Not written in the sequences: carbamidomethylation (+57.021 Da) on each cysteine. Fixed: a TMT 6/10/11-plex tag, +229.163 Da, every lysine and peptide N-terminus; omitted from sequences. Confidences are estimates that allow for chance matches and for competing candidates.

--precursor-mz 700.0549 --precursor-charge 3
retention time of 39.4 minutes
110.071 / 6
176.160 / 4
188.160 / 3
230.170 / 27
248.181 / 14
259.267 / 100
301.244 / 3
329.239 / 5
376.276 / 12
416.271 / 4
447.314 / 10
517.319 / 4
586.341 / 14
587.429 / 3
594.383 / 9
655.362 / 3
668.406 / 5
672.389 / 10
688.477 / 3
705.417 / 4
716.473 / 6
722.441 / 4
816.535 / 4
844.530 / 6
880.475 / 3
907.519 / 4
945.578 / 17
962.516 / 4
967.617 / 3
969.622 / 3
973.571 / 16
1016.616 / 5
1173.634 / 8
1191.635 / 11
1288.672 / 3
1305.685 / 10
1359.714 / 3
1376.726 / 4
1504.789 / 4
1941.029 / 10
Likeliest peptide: KEQEW[Dioxidation]NAQFAK
ID confidence: 0.90
Close rivals: nothing close
Modified residues: dioxidation on W5 | Elemental formula: C86[13C]12H151N20[15N]3O27 | From protein: Transketolase (tkt, P45694) | Position in protein: 307-317
Assignments: {"230.170": "cleaved tag", "376.276": "y1", "447.314": "y2", "587.429": "b1", "594.383": "y3", "688.477": "a2", "705.417": "y4-NH3", "716.473": "b2", "722.441": "y4", "816.535": "a3", "844.530": "b3", "907.519": "y6", "945.578": "a4", "973.571": "b4", "1173.634": "b5-H2O", "1191.635": "b5", "1305.685": "b6", "1376.726": "b7", "1504.789": "b8"}

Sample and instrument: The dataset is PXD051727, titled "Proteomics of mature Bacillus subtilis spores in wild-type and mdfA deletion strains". The sample comes from Bacillus subtilis PY79. Sample details: strain: PY79; material: mature spores; extract: high pH reversed-phase peptide fraction; fraction: 5. Proteins were proteolysed with trypsin. Instrument for these spectra: Orbitrap Fusion.